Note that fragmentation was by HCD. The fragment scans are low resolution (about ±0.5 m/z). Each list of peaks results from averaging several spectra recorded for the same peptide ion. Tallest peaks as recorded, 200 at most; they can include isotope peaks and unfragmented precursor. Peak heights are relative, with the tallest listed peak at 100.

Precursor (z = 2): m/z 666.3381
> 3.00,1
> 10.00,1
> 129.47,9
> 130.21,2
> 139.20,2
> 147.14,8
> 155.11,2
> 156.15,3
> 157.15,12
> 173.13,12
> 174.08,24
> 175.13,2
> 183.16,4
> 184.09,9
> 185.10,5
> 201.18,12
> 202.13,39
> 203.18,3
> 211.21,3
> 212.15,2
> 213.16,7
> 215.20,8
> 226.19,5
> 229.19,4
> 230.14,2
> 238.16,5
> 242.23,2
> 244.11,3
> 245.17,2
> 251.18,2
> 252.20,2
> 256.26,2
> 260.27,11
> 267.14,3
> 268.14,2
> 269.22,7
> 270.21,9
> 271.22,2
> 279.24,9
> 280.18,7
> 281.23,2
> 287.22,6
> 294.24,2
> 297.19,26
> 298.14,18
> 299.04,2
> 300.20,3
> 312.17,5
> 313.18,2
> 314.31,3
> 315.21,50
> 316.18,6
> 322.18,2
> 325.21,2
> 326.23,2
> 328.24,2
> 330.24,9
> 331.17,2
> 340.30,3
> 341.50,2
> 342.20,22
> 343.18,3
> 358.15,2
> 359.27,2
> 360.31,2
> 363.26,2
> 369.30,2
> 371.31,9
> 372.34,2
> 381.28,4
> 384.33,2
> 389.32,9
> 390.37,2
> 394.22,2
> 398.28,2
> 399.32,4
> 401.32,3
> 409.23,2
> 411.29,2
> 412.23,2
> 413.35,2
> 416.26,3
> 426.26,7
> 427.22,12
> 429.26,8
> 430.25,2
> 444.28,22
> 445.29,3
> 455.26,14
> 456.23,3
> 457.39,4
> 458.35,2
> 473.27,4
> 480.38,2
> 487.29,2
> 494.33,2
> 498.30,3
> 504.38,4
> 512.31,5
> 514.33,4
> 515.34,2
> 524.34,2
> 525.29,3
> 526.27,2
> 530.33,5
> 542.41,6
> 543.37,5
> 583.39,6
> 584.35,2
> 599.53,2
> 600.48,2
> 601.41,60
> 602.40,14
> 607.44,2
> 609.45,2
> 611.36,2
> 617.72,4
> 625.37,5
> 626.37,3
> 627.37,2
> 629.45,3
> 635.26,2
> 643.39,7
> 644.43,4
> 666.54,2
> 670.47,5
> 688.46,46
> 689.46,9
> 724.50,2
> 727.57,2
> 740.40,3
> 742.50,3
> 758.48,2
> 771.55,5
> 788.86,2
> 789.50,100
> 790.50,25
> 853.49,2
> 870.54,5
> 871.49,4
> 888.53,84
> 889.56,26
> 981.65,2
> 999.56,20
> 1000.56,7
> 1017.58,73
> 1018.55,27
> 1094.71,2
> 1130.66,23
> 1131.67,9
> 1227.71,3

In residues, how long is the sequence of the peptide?
It contains 12 residues.

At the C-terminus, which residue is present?
Lysine [K].

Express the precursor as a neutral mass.
By the relation M = (m/z − 1.00728) × 2, M is 1330.662 Da.

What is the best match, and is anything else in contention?
  NSLEVTSPDELK (confidence 99%)

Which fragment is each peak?
y1 147.14, y2 260.27, y3 389.32, y4 504.38, y5 601.41, y6 688.46, y7 789.50, y8 888.53, y9 1017.58, y10 1130.66, b2 202.13, b3 315.21, b4 444.28, b5 543.37, b6 644.43, y2-H2O 242.23, y3-H2O 371.31, y4-NH3 487.29, y5-H2O 583.39, y6-H2O 670.47, y7-H2O 771.55, y8-H2O 870.54, y9-H2O 999.56, b2-H2O 184.09, b3-H2O 297.19, b4-H2O 426.26, b4-NH3 427.22, b5-H2O 525.29, a2 174.08, a3 287.22, a4 416.26, y3 M+1 390.37, b4 M+1 445.29, y5 M+1 602.40, y6 M+1 689.46, y7 M+1 790.50, y8 M+1 889.56, y9 M+1 1018.55, y10 M+1 1131.67

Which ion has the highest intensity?
The ion y7 gives the peak at m/z 789.50; it corresponds to the last 7 residues (TSPDELK), charge 1+.